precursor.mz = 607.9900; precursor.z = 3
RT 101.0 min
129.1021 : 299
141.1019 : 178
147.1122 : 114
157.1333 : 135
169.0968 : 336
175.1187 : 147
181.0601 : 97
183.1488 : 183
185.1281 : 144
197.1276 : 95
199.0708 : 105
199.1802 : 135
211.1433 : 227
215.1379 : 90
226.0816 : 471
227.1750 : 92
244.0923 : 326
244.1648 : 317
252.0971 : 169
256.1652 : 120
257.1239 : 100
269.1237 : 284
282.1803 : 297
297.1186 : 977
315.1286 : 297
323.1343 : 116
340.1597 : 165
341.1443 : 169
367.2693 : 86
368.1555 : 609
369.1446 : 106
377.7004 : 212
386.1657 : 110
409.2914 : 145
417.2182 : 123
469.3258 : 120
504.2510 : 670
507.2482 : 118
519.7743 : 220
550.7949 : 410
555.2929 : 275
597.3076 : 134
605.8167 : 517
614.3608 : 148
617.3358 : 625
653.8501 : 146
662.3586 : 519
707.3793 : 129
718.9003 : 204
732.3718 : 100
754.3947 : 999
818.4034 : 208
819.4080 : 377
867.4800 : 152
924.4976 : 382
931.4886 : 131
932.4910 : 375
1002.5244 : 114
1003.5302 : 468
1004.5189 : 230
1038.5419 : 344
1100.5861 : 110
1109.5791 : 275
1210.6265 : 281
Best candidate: ENAALLTANGLHLSQNR
Certainty: almost certain, 99%
Modifications: none; Formula: C76H128N26O26; Intensity explained: 61%; Cleavages seen: 14 of 16; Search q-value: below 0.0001
Fragment annotation:
y1	175.12
y3	417.22
y4	504.25
y5	617.34
y6	754.39
y6 2+	377.70
y7	867.48
y8	924.50
y9	1038.54
y9 2+	519.77
y10	1109.58
y10 2+	555.29
y11	1210.63
y11 2+	605.82
y12 2+	662.36
y13 2+	718.90
b2	244.09
b3	315.13
b4	386.17
y11-NH3 2+	597.31
y12-NH3 2+	653.85
b2-H2O	226.08
b3-H2O	297.12
b4-H2O	368.16
int. AL-CO	157.13
int. AL	185.13
int. LT-H2O	197.13
int. LL-CO	199.18
int. LT	215.14
int. LL	227.18
int. AAL	256.17
int. NAA	257.12

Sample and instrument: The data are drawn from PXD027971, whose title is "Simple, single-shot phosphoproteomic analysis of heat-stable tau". The study's record names Macaca mulatta and Rattus norvegicus. Recorded for this sample: material: dorsolateral prefrontal cortex; time: 25.3 years of age; age group: aged; extract: heat-stable fraction, total lysate (unenriched). Proteins were subjected to digestion with trypsin. Instrument = Q Exactive.